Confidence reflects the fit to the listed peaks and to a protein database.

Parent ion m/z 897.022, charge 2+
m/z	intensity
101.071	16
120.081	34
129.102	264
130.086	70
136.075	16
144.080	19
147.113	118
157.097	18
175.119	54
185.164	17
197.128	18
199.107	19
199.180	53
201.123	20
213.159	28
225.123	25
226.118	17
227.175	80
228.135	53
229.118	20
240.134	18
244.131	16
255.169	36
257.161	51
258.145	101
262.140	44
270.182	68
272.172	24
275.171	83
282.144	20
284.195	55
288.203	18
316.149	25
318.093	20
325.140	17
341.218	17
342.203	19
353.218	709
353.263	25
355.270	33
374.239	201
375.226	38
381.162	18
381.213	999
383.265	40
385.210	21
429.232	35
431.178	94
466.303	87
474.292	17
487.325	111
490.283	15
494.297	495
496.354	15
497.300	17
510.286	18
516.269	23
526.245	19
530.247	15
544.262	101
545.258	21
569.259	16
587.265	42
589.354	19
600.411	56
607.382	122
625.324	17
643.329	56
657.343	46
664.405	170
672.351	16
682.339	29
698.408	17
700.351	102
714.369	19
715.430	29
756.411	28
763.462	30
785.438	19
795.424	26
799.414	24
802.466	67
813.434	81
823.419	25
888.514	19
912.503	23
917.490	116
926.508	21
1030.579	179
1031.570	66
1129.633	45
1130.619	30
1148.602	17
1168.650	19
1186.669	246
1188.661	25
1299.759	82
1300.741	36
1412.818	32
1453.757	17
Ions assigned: 381.21 [b4] | 353.22 [a4] | 494.30 [b5] | 129.10 [y1-18] | 1186.67 [y11] | 374.24 [y3] | 1030.58 [y9] | 664.41 [b7] | 607.38 [b6] | 147.11 [y1] | 917.49 [y8] | 487.33 [y4] | 258.15 [y2-17] | 431.18 [internal-LDSD] | 466.30 [a5] | 275.17 [y2] | 1299.76 [y12] | 227.18 [internal-LL] | 130.09 [y1-17] | 270.18 [internal-IGV] | 802.47 [y7] | 600.41 [y5] | 284.20 [internal-LLG] | 199.18 [internal-LL-28] | 228.14 [internal-VQ] | 257.16 [y2-18] | 1129.63 [y10] | 383.27 [internal-IGVL] | 429.23 [internal-SDII] | 1412.82 [y13] | 763.46 [b8] | 715.43 [y6] | 213.16 [internal-VL] | 316.15 [internal-LDS] | 225.12 [b2] | 385.21 [internal-GVLD] | 282.14 [b3] | 229.12 [internal-LD] | 318.09 [internal-DSD] | 201.12 [internal-LD-28] | 785.44 [y7-17] | 888.51 [precursor-17^2] | 342.20 [internal-DII] | 1168.65 [y11-18] | 157.10 [internal-GV] | 197.13 [a2] | 698.41 [y6-17] | 185.16 [internal-VL-28] | 341.22 [internal-IVQ] | 101.07 [immonium Q]
Best match: [Gln->pyro-Glu]-QIGVLLGVLDSDIIVQK
Match probability: 99%
Intensity explained: 78%; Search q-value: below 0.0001; Species: Homo sapiens; Order taken from the database: Q1-I2

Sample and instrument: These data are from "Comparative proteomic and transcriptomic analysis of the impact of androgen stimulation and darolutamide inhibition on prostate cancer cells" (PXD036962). Source organism: Homo sapiens. The sample: strain: VCaP; material: prostate cancer cell line. Digestion enzyme: trypsin. Fragmentation: HCD; instrument: Q Exactive Plus.